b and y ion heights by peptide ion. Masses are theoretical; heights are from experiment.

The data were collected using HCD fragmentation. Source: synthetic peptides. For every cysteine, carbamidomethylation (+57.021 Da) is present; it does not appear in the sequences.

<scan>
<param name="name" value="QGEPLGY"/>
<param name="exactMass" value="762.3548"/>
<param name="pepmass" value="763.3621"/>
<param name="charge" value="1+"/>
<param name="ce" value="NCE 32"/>
<ms2>
  <Peak mz="182.08" intensity="4" ion="y1"/>
  <Peak mz="186.09" intensity="7" ion="b2"/>
  <Peak mz="239.10" intensity="7" ion="y2"/>
  <Peak mz="315.13" intensity="8" ion="b3"/>
  <Peak mz="352.19" intensity="12" ion="y3"/>
  <Peak mz="412.18" intensity="5" ion="b4"/>
  <Peak mz="449.24" intensity="100" ion="y4"/>
  <Peak mz="525.27" intensity="12" ion="b5"/>
  <Peak mz="582.29" intensity="7" ion="b6"/>
</ms2>
</scan>

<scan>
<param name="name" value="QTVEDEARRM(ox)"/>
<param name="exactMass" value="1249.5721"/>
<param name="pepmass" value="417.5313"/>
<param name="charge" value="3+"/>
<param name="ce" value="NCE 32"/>
<ms2>
  <Peak mz="230.11" intensity="6" ion="b2"/>
  <Peak mz="275.15" intensity="16" ion="y4^2"/>
  <Peak mz="322.15" intensity="5" ion="y2"/>
  <Peak mz="339.67" intensity="38" ion="y5^2"/>
  <Peak mz="397.18" intensity="29" ion="y6^2"/>
  <Peak mz="461.71" intensity="100" ion="y7^2"/>
  <Peak mz="511.24" intensity="55" ion="y8^2"/>
  <Peak mz="561.76" intensity="15" ion="y9^2"/>
</ms2>
</scan>

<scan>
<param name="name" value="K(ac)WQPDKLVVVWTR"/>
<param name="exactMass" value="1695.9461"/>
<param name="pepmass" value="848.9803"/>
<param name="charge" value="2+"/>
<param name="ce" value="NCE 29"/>
<ms2>
  <Peak mz="175.12" intensity="4" ion="y1"/>
  <Peak mz="357.19" intensity="41" ion="b2"/>
  <Peak mz="462.25" intensity="9" ion="y3"/>
  <Peak mz="485.25" intensity="26" ion="b3"/>
  <Peak mz="561.31" intensity="4" ion="y4"/>
  <Peak mz="606.86" intensity="3" ion="y10^2"/>
  <Peak mz="660.38" intensity="11" ion="y5"/>
  <Peak mz="670.89" intensity="3" ion="y11^2"/>
  <Peak mz="759.45" intensity="8" ion="y6"/>
  <Peak mz="763.93" intensity="8" ion="y12^2"/>
  <Peak mz="872.54" intensity="11" ion="y7"/>
  <Peak mz="1000.63" intensity="13" ion="y8"/>
  <Peak mz="1037.58" intensity="3" ion="b8"/>
  <Peak mz="1115.66" intensity="3" ion="y9"/>
  <Peak mz="1136.65" intensity="7" ion="b9"/>
  <Peak mz="1212.71" intensity="100" ion="y10"/>
  <Peak mz="1235.71" intensity="3" ion="b10"/>
  <Peak mz="1340.77" intensity="17" ion="y11"/>
</ms2>
</scan>

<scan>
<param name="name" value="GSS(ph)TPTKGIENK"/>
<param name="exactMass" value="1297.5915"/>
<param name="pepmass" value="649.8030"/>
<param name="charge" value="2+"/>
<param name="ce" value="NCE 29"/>
<ms2>
  <Peak mz="145.06" intensity="3" ion="b2"/>
  <Peak mz="147.11" intensity="7" ion="y1"/>
  <Peak mz="261.16" intensity="24" ion="y2"/>
  <Peak mz="312.06" intensity="4" ion="b3"/>
  <Peak mz="390.20" intensity="7" ion="y3"/>
  <Peak mz="443.75" intensity="19" ion="y8^2"/>
  <Peak mz="494.28" intensity="100" ion="y9^2"/>
  <Peak mz="560.30" intensity="16" ion="y5"/>
  <Peak mz="577.78" intensity="3" ion="y10^2"/>
  <Peak mz="688.40" intensity="5" ion="y6"/>
  <Peak mz="789.45" intensity="6" ion="y7"/>
  <Peak mz="886.50" intensity="50" ion="y8"/>
  <Peak mz="909.41" intensity="3" ion="b9"/>
  <Peak mz="987.55" intensity="44" ion="y9"/>
  <Peak mz="1038.45" intensity="3" ion="b10"/>
  <Peak mz="1152.49" intensity="3" ion="b11"/>
</ms2>
</scan>

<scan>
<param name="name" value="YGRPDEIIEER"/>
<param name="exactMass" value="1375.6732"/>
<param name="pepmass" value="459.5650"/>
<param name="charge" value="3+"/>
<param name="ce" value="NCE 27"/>
<ms2>
  <Peak mz="175.12" intensity="9" ion="y1"/>
  <Peak mz="273.65" intensity="13" ion="y4^2"/>
  <Peak mz="295.14" intensity="3" ion="b5^2"/>
  <Peak mz="304.16" intensity="27" ion="y2"/>
  <Peak mz="330.19" intensity="2" ion="y5^2"/>
  <Peak mz="359.66" intensity="16" ion="b6^2"/>
  <Peak mz="377.19" intensity="3" ion="b3"/>
  <Peak mz="416.20" intensity="7" ion="b7^2"/>
  <Peak mz="433.20" intensity="75" ion="y3"/>
  <Peak mz="546.29" intensity="100" ion="y4"/>
  <Peak mz="578.80" intensity="2" ion="y9^2"/>
  <Peak mz="589.27" intensity="14" ion="b5"/>
  <Peak mz="607.31" intensity="44" ion="y10^2"/>
  <Peak mz="659.37" intensity="12" ion="y5"/>
  <Peak mz="718.32" intensity="93" ion="b6"/>
  <Peak mz="788.41" intensity="3" ion="y6"/>
  <Peak mz="831.40" intensity="46" ion="b7"/>
  <Peak mz="944.48" intensity="2" ion="b8"/>
</ms2>
</scan>

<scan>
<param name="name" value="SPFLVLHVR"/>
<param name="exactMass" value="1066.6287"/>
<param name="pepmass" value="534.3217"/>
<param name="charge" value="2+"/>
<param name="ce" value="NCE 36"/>
<ms2>
  <Peak mz="175.12" intensity="21" ion="y1"/>
  <Peak mz="185.09" intensity="34" ion="b2"/>
  <Peak mz="274.19" intensity="10" ion="y2"/>
  <Peak mz="312.20" intensity="2" ion="y5^2"/>
  <Peak mz="332.16" intensity="42" ion="b3"/>
  <Peak mz="368.75" intensity="3" ion="y6^2"/>
  <Peak mz="411.25" intensity="27" ion="y3"/>
  <Peak mz="442.28" intensity="5" ion="y7^2"/>
  <Peak mz="445.24" intensity="13" ion="b4"/>
  <Peak mz="490.81" intensity="7" ion="y8^2"/>
  <Peak mz="524.33" intensity="65" ion="y4"/>
  <Peak mz="544.31" intensity="5" ion="b5"/>
  <Peak mz="623.40" intensity="100" ion="y5"/>
  <Peak mz="736.48" intensity="90" ion="y6"/>
  <Peak mz="883.55" intensity="77" ion="y7"/>
  <Peak mz="893.52" intensity="2" ion="b8"/>
  <Peak mz="980.60" intensity="3" ion="y8"/>
</ms2>
</scan>

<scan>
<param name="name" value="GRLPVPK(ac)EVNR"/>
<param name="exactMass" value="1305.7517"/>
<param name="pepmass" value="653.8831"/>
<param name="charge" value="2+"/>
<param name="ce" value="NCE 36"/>
<ms2>
  <Peak mz="175.12" intensity="34" ion="y1"/>
  <Peak mz="214.13" intensity="44" ion="b2"/>
  <Peak mz="289.16" intensity="3" ion="y2"/>
  <Peak mz="327.21" intensity="12" ion="b3"/>
  <Peak mz="388.23" intensity="22" ion="y3"/>
  <Peak mz="392.72" intensity="32" ion="y6^2"/>
  <Peak mz="395.75" intensity="8" ion="b7^2"/>
  <Peak mz="460.27" intensity="8" ion="b8^2"/>
  <Peak mz="490.78" intensity="5" ion="y8^2"/>
  <Peak mz="517.27" intensity="4" ion="y4"/>
  <Peak mz="523.34" intensity="44" ion="b5"/>
  <Peak mz="547.32" intensity="4" ion="y9^2"/>
  <Peak mz="687.38" intensity="2" ion="y5"/>
  <Peak mz="784.43" intensity="85" ion="y6"/>
  <Peak mz="790.49" intensity="9" ion="b7"/>
  <Peak mz="883.50" intensity="8" ion="y7"/>
  <Peak mz="919.54" intensity="30" ion="b8"/>
  <Peak mz="980.55" intensity="100" ion="y8"/>
  <Peak mz="1018.60" intensity="3" ion="b9"/>
  <Peak mz="1093.64" intensity="42" ion="y9"/>
  <Peak mz="1132.65" intensity="17" ion="b10"/>
</ms2>
</scan>

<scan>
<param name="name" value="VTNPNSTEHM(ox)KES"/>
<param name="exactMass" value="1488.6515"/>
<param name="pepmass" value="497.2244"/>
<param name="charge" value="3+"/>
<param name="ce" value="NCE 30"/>
<ms2>
  <Peak mz="106.05" intensity="1" ion="y1"/>
  <Peak mz="201.12" intensity="23" ion="b2"/>
  <Peak mz="235.09" intensity="2" ion="y2"/>
  <Peak mz="363.19" intensity="5" ion="y3"/>
  <Peak mz="482.71" intensity="3" ion="y8^2"/>
  <Peak mz="510.22" intensity="4" ion="y4"/>
  <Peak mz="539.73" intensity="7" ion="y9^2"/>
  <Peak mz="588.25" intensity="100" ion="y10^2"/>
  <Peak mz="645.27" intensity="34" ion="y11^2"/>
  <Peak mz="647.28" intensity="7" ion="y5"/>
  <Peak mz="695.80" intensity="23" ion="y12^2"/>
  <Peak mz="776.32" intensity="2" ion="y6"/>
  <Peak mz="877.37" intensity="3" ion="y7"/>
  <Peak mz="964.40" intensity="8" ion="y8"/>
  <Peak mz="1078.45" intensity="3" ion="y9"/>
  <Peak mz="1175.50" intensity="7" ion="y10"/>
</ms2>
</scan>

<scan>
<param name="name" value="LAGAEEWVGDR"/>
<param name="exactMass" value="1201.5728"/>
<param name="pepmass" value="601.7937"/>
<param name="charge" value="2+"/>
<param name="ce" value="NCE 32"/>
<ms2>
  <Peak mz="175.12" intensity="15" ion="y1"/>
  <Peak mz="185.13" intensity="28" ion="b2"/>
  <Peak mz="242.15" intensity="26" ion="b3"/>
  <Peak mz="290.15" intensity="2" ion="y2"/>
  <Peak mz="313.19" intensity="5" ion="b4"/>
  <Peak mz="347.17" intensity="30" ion="y3"/>
  <Peak mz="442.23" intensity="2" ion="b5"/>
  <Peak mz="446.24" intensity="23" ion="y4"/>
  <Peak mz="545.25" intensity="2" ion="y10^2"/>
  <Peak mz="571.27" intensity="2" ion="b6"/>
  <Peak mz="632.32" intensity="41" ion="y5"/>
  <Peak mz="757.35" intensity="1" ion="b7"/>
  <Peak mz="761.36" intensity="37" ion="y6"/>
  <Peak mz="890.40" intensity="42" ion="y7"/>
  <Peak mz="961.44" intensity="14" ion="y8"/>
  <Peak mz="1018.46" intensity="100" ion="y9"/>
  <Peak mz="1089.50" intensity="33" ion="y10"/>
</ms2>
</scan>

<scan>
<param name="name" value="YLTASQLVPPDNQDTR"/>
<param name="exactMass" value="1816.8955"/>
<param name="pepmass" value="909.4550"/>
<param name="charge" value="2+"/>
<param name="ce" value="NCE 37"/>
<ms2>
  <Peak mz="175.12" intensity="5" ion="y1"/>
  <Peak mz="276.17" intensity="47" ion="y2"/>
  <Peak mz="277.15" intensity="14" ion="b2"/>
  <Peak mz="378.20" intensity="7" ion="b3"/>
  <Peak mz="391.19" intensity="2" ion="y3"/>
  <Peak mz="449.24" intensity="2" ion="b4"/>
  <Peak mz="471.72" intensity="2" ion="y8^2"/>
  <Peak mz="519.25" intensity="3" ion="y4"/>
  <Peak mz="536.27" intensity="2" ion="b5"/>
  <Peak mz="633.30" intensity="37" ion="y5"/>
  <Peak mz="664.33" intensity="3" ion="b6"/>
  <Peak mz="748.32" intensity="14" ion="y6"/>
  <Peak mz="777.41" intensity="3" ion="b7"/>
  <Peak mz="845.37" intensity="7" ion="y7"/>
  <Peak mz="942.43" intensity="100" ion="y8"/>
  <Peak mz="1041.50" intensity="14" ion="y9"/>
  <Peak mz="1154.58" intensity="8" ion="y10"/>
  <Peak mz="1282.64" intensity="2" ion="y11"/>
  <Peak mz="1369.67" intensity="4" ion="y12"/>
  <Peak mz="1440.71" intensity="1" ion="y13"/>
</ms2>
</scan>

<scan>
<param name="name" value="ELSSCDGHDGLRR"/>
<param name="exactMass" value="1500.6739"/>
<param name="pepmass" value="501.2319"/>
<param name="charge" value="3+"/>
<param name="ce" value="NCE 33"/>
<ms2>
  <Peak mz="175.12" intensity="9" ion="y1"/>
  <Peak mz="243.13" intensity="5" ion="b2"/>
  <Peak mz="251.17" intensity="11" ion="y4^2"/>
  <Peak mz="308.68" intensity="2" ion="y5^2"/>
  <Peak mz="377.21" intensity="3" ion="y6^2"/>
  <Peak mz="405.72" intensity="55" ion="y7^2"/>
  <Peak mz="463.23" intensity="24" ion="y8^2"/>
  <Peak mz="501.33" intensity="14" ion="y4"/>
  <Peak mz="543.25" intensity="42" ion="y9^2"/>
  <Peak mz="586.76" intensity="40" ion="y10^2"/>
  <Peak mz="630.28" intensity="100" ion="y11^2"/>
  <Peak mz="686.82" intensity="4" ion="y12^2"/>
</ms2>
</scan>

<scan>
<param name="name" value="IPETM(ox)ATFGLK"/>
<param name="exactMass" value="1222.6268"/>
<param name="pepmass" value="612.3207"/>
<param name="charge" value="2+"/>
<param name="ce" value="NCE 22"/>
<ms2>
  <Peak mz="147.11" intensity="4" ion="y1"/>
  <Peak mz="211.14" intensity="4" ion="b2"/>
  <Peak mz="340.19" intensity="3" ion="b3"/>
  <Peak mz="441.23" intensity="1" ion="b4"/>
  <Peak mz="464.29" intensity="2" ion="y4"/>
  <Peak mz="507.25" intensity="1" ion="y9^2"/>
  <Peak mz="555.78" intensity="100" ion="y10^2"/>
  <Peak mz="636.37" intensity="1" ion="y6"/>
  <Peak mz="783.41" intensity="2" ion="y7"/>
  <Peak mz="884.45" intensity="6" ion="y8"/>
  <Peak mz="964.44" intensity="2" ion="b9"/>
  <Peak mz="1013.50" intensity="10" ion="y9"/>
  <Peak mz="1077.53" intensity="2" ion="b10"/>
  <Peak mz="1110.55" intensity="4" ion="y10"/>
</ms2>
</scan>